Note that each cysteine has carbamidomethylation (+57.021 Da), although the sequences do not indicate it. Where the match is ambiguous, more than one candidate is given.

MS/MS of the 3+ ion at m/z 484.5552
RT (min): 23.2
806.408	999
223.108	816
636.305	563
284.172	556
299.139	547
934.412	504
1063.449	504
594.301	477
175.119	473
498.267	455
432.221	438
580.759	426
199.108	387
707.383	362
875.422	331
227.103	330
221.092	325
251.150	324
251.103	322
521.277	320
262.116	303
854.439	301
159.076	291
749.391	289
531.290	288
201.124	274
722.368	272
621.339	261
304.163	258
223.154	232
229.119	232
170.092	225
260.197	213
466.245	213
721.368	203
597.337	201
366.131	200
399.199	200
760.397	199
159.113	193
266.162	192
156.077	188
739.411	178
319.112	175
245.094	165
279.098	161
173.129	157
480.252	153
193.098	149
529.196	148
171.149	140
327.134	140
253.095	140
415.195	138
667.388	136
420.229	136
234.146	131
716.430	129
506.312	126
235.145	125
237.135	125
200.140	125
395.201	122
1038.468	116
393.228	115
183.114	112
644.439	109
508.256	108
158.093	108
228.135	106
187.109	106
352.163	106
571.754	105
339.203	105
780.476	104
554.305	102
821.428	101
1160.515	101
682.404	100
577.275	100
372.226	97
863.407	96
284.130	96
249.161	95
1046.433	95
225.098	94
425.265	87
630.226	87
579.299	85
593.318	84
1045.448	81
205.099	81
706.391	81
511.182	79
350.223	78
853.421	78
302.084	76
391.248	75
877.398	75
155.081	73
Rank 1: YYSYDYVVDHK (90%)
Modifications: none
Formula: C69H90N14O21
Calculated mass: 1450.6405 Da
Intensity explained: 14%
Cleavages seen: 7 of 10
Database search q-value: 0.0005
Fragment ions: 266.162 y2-H2O; 284.172 y2; 299.139 a2; 327.134 b2; 399.199 y3; 480.252 y4-H2O; 498.267 y4; 597.337 y5; 760.397 y6; 875.422 y7
Another precursor seems to contribute: YGIDTCLK (2+, m/z 485.24): 221.092 b2; 260.197 y2; 420.229 y3; 521.277 y4; 636.305 y5; 749.391 y6; 806.408 y7

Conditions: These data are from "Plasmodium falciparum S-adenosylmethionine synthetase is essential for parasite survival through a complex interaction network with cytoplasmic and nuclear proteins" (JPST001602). Conditions of this sample: organism: Plasmodium falciparum; strain: NF54; extract: streptavidin pull-down of biotinylated proteins; method: nanoLC-MS/MS Orbitrap Exploris 480 DDA positive mode. The digesting enzyme was trypsin. Method used for fragmentation: HCD.